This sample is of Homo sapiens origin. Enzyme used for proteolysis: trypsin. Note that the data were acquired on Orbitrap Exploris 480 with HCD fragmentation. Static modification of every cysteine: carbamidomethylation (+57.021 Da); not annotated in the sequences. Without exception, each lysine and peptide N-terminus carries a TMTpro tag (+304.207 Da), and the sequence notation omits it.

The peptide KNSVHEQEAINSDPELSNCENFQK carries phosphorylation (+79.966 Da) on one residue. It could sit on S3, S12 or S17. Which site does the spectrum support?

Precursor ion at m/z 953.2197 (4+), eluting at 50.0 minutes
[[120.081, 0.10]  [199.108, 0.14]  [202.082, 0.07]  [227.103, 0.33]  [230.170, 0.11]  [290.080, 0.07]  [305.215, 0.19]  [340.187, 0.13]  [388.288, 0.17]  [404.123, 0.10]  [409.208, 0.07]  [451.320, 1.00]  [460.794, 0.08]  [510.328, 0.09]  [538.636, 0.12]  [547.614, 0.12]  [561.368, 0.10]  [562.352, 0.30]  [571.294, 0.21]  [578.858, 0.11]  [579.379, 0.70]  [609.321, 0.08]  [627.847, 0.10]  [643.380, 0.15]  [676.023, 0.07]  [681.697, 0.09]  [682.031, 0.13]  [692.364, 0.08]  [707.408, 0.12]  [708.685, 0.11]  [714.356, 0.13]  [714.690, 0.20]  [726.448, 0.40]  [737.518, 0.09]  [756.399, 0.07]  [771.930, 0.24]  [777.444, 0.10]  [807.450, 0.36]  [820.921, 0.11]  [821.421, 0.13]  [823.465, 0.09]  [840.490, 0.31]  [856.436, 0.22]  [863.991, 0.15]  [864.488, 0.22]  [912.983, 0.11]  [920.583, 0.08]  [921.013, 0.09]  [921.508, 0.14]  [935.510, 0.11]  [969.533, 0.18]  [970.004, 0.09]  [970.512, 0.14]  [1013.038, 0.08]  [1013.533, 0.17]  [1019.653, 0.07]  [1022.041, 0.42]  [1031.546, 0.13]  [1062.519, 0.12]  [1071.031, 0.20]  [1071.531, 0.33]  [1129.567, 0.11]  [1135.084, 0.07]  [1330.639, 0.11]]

The modification resides on S3; written in full, KNS(+79.97)VHEQEAINSDPELSNCENFQK. The evidence from b8^3 at 547.614, b9^3 at 571.294 and b8^2 at 820.921 fits S3 and not S12. There is a fit between b9^3 at 571.294, b13^3 at 714.356 and b13^2 at 1071.031 and S3, and none between b9^3 at 571.294, b13^3 at 714.356 and b13^2 at 1071.031 and S17.

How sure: 99%
Marked peaks: 120.08 = Imm-F | 199.11 = internal PE-28 | 202.08 = internal NS | 227.10 = internal PE | 290.08 = internal CE | 305.22 = intact tag | 340.19 = internal PEL | 404.12 = internal NCE | 451.32 = y1 | 460.79 = b3-98^2 | 510.33 = b4-98^2 | 547.61 = b8^3 | 561.37 = y2-18 | 562.35 = y2-17 | 571.29 = b9^3 | 578.86 = b5-98^2 | 579.38 = y2 | 627.85 = b5^2 | 643.38 = b6-98^2 | 692.36 = b6^2 | 707.41 = b7-98^2 | 714.36 = b13^3 | 714.69 = b13^3 M+1 | 726.45 = y3 | 737.52 = b1 | 756.40 = b7^2 | 771.93 = b8-98^2 | 807.45 = b9-98^2 | 820.92 = b8^2 | 821.42 = b8^2 M+1 | 823.47 = y4-17 | 840.49 = y4 | 856.44 = b9^2 | 863.99 = b10-98^2 | 864.49 = b10-98^2 M+1 | 912.98 = b10^2 | 920.58 = b3-98 | 921.01 = b11-98^2 | 921.51 = b11-98^2 M+1 | 969.53 = y5 | 970.00 = b11^2 | 970.51 = b11^2 M+1 | 1019.65 = b4-98 | 1022.04 = b13-98^2 | 1062.52 = b13-17^2 | 1071.03 = b13^2 | 1071.53 = b13^2 M+1 | 1129.57 = y6 | 1135.08 = b15-98^2 | 1330.64 = y8